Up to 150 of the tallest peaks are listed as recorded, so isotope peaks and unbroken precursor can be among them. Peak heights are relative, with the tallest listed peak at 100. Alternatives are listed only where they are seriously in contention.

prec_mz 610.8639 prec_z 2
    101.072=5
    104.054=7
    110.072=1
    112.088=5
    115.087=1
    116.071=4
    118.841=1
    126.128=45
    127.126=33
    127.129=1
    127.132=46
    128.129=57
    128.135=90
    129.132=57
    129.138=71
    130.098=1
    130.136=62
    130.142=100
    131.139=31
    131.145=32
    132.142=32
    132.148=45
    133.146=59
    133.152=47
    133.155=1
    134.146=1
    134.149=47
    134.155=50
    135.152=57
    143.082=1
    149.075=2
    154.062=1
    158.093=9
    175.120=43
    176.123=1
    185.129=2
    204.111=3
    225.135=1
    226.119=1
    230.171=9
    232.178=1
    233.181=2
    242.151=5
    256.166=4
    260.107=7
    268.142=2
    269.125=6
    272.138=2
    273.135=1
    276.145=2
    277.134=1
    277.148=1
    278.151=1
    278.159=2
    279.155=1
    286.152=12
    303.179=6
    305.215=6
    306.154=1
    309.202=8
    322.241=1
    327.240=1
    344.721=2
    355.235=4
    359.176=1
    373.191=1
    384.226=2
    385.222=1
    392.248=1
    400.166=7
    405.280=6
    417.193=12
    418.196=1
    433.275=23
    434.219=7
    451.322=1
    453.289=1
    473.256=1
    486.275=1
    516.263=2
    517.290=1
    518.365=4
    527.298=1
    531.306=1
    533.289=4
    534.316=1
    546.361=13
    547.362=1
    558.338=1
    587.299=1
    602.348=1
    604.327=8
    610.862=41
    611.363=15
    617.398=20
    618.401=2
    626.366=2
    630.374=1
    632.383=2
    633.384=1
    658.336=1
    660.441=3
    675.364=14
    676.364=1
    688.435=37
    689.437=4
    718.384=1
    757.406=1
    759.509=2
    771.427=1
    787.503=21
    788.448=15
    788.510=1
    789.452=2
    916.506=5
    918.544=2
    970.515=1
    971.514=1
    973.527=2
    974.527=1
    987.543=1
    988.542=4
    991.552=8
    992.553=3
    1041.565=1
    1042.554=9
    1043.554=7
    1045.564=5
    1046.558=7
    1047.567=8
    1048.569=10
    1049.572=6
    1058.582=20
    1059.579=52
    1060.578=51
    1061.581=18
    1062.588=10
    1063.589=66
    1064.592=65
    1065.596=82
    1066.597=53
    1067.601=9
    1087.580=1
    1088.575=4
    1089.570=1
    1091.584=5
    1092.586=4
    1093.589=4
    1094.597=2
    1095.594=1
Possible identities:
  [+304.2071]-QIAAVMQR (very strong)
Formula: C46[13C]7H94N14[15N]2O14S
Precursor mass error: +8.3 ppm
Matched intensity: 68%
Bond coverage: 7 of 7
Measured neutral mass: 1219.713 Da
Peak identities: 101.07 imm(Q), 104.05 imm(M), 112.09 imm(R-17), 126.13 reporter, 127.13 reporter, 127.13 reporter, 127.13 reporter, 128.13 reporter, 128.14 reporter, 129.13 reporter, 129.14 reporter, 130.14 reporter, 130.14 reporter, 131.14 reporter, 131.15 reporter, 132.14 reporter, 132.15 reporter, 133.15 reporter, 133.15 reporter, 133.16 reporter, 134.15 reporter, 134.15 reporter, 134.16 reporter, 135.15 reporter, 158.09 y1-17, 175.12 y1, 176.12 y1 iso1, 242.15 int AAV, 256.17 int IAA, 286.15 y2-17, 303.18 y2, 305.22 intact tag, 355.24 int IAAV, 359.18 int VMQ, 373.19 int AAVM, 405.28 a1, 417.19 y3-17, 418.20 y3-17 iso1, 433.28 b1, 434.22 y3, 516.26 y4-17, 518.37 a2, 533.29 y4, 546.36 b2, 547.36 b2 iso1, 587.30 y5-17, 602.35 precursor-17^2+, 604.33 y5, 610.86 precursor^2+, 611.36 precursor^2+ iso1, 617.40 b3, 618.40 b3 iso1, 658.34 y6-17, 660.44 a4, 675.36 y6, 676.36 y6 iso1, 688.44 b4, 689.44 b4 iso1, 759.51 a5, 771.43 y7-17, 787.50 b5, 788.45 y7, 788.51 b5 iso1, 789.45 y7 iso1, 918.54 b6

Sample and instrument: This one is from Mus musculus. Experimental condition: run type: fraction series; material: liver; fraction: 48. Proteolysis was carried out with trypsin. Mass spectrometer: Orbitrap Exploris 480. Fragmentation method: HCD.